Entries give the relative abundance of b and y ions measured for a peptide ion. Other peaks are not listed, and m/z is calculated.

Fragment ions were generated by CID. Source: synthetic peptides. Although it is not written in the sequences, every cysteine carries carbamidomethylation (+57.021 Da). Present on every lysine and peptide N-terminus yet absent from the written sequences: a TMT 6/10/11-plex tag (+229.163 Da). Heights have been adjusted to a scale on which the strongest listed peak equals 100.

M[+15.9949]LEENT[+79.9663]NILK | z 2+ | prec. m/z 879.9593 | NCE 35
376.2757 : 39 y1
377.2056 : 14 b1
489.3598 : 30 y2
490.2897 : 14 b2
506.2755 : 2 y6 2+
570.7968 : 1 y7 2+
602.4438 : 17 y3
619.3323 : 19 b3
635.3181 : 34 y8 2+
691.8601 : 10 y9 2+
716.4868 : 80 y4
748.3749 : 34 b4
862.4178 : 100 b5
897.5008 : 3 y5
1011.5437 : 10 y6
1043.4318 : 5 b6
1140.5863 : 4 y7
1157.4747 : 6 b7
1269.6289 : 6 y8
1270.5588 : 15 b8
1382.7130 : 9 y9
1383.6428 : 20 b9

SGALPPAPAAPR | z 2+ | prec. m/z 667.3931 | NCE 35
272.1717 : 2 y2
317.2022 : 4 b1
374.2237 : 7 b2
388.7243 : 1 y8 2+
445.2608 : 49 b3
511.2987 : 8 y5
558.3448 : 65 b4
582.3358 : 2 y6
655.3976 : 2 b5
679.3886 : 8 y7
776.4413 : 100 y8
823.4875 : 12 b7
889.5254 : 12 y9
960.5625 : 3 y10
991.5774 : 2 b9
1017.5840 : 8 y11
1062.6145 : 6 b10
1159.6672 : 1 b11

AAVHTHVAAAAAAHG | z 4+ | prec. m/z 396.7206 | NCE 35
142.5713 : 7 y3 2+
178.0899 : 1 y4 2+
213.0982 : 14 y2
213.6084 : 4 y5 2+
249.1270 : 12 y6 2+
282.8310 : 3 b6 3+
284.1353 : 16 y3
301.2073 : 3 b1
304.6895 : 4 b4 2+
315.8538 : 31 b7 3+
320.1641 : 6 y8 2+
326.1702 : 3 y11 3+
339.5328 : 100 b8 3+
355.1725 : 35 y4
363.2119 : 75 b9 3+
369.6983 : 5 y9 2+
372.2444 : 15 b2
386.8909 : 44 b10 3+
410.5699 : 9 b11 3+
423.7428 : 54 b6 2+
426.2096 : 42 y5
428.5583 : 2 y14 3+
434.2490 : 6 b12 3+
457.9280 : 2 b13 3+
471.3128 : 8 b3
473.2770 : 48 b7 2+
488.7516 : 11 y11 2+
497.2467 : 27 y6
508.7956 : 56 b8 2+
544.3141 : 75 b9 2+
557.2811 : 3 y12 2+
568.2838 : 36 y7
579.8327 : 60 b10 2+
615.3513 : 14 b11 2+
639.3209 : 5 y8
650.8698 : 4 b12 2+

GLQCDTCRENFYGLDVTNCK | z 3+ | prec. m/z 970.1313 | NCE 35
376.2757 : 32 y1
400.2757 : 16 b2
528.3343 : 8 b3
536.3064 : 8 y2
539.7919 : 4 y7 2+
568.3026 : 4 y8 2+
610.7893 : 4 b8 2+
650.3493 : 12 y3
675.3106 : 8 b9 2+
688.3650 : 8 b4
723.3685 : 4 y10 2+
732.3321 : 12 b10 2+
751.3970 : 24 y4
780.3899 : 8 y11 2+
803.3919 : 56 b5
805.8663 : 16 b11 2+
844.9112 : 8 y12 2+
850.4654 : 52 y5
887.3979 : 28 b12 2+
904.4396 : 12 b6
915.9087 : 84 b13 2+
922.9618 : 12 y13 2+
1002.9771 : 8 y14 2+
1029.9642 : 100 b15 2+
1053.5010 : 80 y15 2+
1064.4702 : 4 b7
1078.5764 : 4 y7
1079.4984 : 24 b16 2+
1130.0222 : 8 b17 2+
1135.5979 : 12 y8
1187.0437 : 16 b18 2+
1191.0297 : 8 y17 2+
1255.0590 : 8 y18 2+
1267.0590 : 12 b19 2+
1298.6613 : 8 y9
1311.6011 : 12 y19 2+
1463.6569 : 4 b10

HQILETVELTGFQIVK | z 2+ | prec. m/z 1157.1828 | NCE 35
367.2291 : 18 b1
376.2757 : 46 y1
475.3441 : 36 y2
495.2877 : 63 b2
567.8578 : 1 y8 2+
588.4282 : 32 y3
590.3322 : 16 b8 2+
608.3718 : 59 b3
646.8742 : 3 b9 2+
697.3981 : 3 b10 2+
716.4868 : 30 y4
721.4558 : 53 b4
725.9088 : 6 b11 2+
796.9585 : 3 y12 2+
799.4430 : 2 b12 2+
850.4984 : 81 b5
863.5552 : 34 y5
920.0143 : 8 b14 2+
920.5767 : 100 y6
951.5461 : 36 b6
969.5485 : 2 b15 2+
1021.6243 : 100 y7
1050.6145 : 48 b7
1134.7084 : 85 y8
1179.6571 : 81 b8
1263.7510 : 93 y9
1292.7412 : 70 b9
1362.8195 : 45 y10
1393.7888 : 28 b10
1450.8103 : 8 b11
1463.8671 : 68 y11
1592.9097 : 35 y12
1597.8788 : 18 b12
1705.9938 : 59 y13
1725.9373 : 15 b13
1819.0778 : 25 y14
1839.0214 : 20 b14
1938.0897 : 30 b15
1947.1364 : 17 y15

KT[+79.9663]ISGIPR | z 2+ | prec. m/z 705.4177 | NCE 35
272.1717 : 26 y2
385.2558 : 38 y3
442.2773 : 15 y4
529.3093 : 28 y5
569.8355 : 8 b6 2+
587.4281 : 12 b1
618.3619 : 3 b7 2+
642.3933 : 100 y6
823.4073 : 2 y7
881.5262 : 3 b3
968.5582 : 2 b4
1025.5797 : 4 b5
1138.6637 : 29 b6
1235.7166 : 3 b7

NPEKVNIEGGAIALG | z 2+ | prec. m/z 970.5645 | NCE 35
344.2131 : 3 b1
570.3085 : 4 b3
627.3845 : 4 b7 2+
691.9058 : 13 b8 2+
720.4166 : 4 b9 2+
748.9273 : 13 b10 2+
784.4459 : 53 b11 2+
840.9879 : 67 b12 2+
876.5065 : 100 b13 2+
927.5664 : 3 b4
933.0485 : 48 b14 2+
1026.6348 : 3 b5
1140.6777 : 2 b6
1253.7618 : 3 b7
1382.8044 : 2 b8
1567.8844 : 1 b11
1596.9159 : 2 y14

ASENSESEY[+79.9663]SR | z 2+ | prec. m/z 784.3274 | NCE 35
262.1510 : 3 y2
301.2073 : 22 b1
388.2393 : 14 b2
425.6526 : 7 y6 2+
469.1686 : 1 y7 2+
505.1806 : 37 y3
517.2819 : 37 b3
631.3249 : 39 b4
634.2232 : 6 y4
718.3569 : 22 b5
721.2552 : 100 y5
847.3995 : 83 b6
850.2979 : 3 y6
934.4315 : 18 b7
937.3299 : 24 y7
1051.3728 : 34 y8
1063.4741 : 53 b8
1180.4154 : 3 y9
1267.4474 : 27 y10
1306.5038 : 12 b9
1393.5358 : 15 b10

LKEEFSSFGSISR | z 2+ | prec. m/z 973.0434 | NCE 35
343.2543 : 17 b1
377.1981 : 9 y7 2+
519.2885 : 17 y5
558.7697 : 4 y10 2+
596.8525 : 9 b6 2+
640.3685 : 13 b7 2+
666.3569 : 26 y6
700.5121 : 52 b2
713.9028 : 30 b8 2+
742.4135 : 35 b9 2+
753.3890 : 13 y7
785.9295 : 74 b10 2+
801.9199 : 87 y12 2+
829.5547 : 83 b3
840.4210 : 39 y8
842.4716 : 52 b11 2+
885.9875 : 57 b12 2+
958.5974 : 100 b4
987.4894 : 57 y9
1105.6658 : 22 b5
1116.5320 : 61 y10
1192.6978 : 22 b6
1245.5746 : 61 y11
1279.7299 : 22 b7
1426.7982 : 4 b8
1483.8197 : 9 b9
1570.8517 : 13 b10
1602.8325 : 43 y12
1770.9678 : 43 b12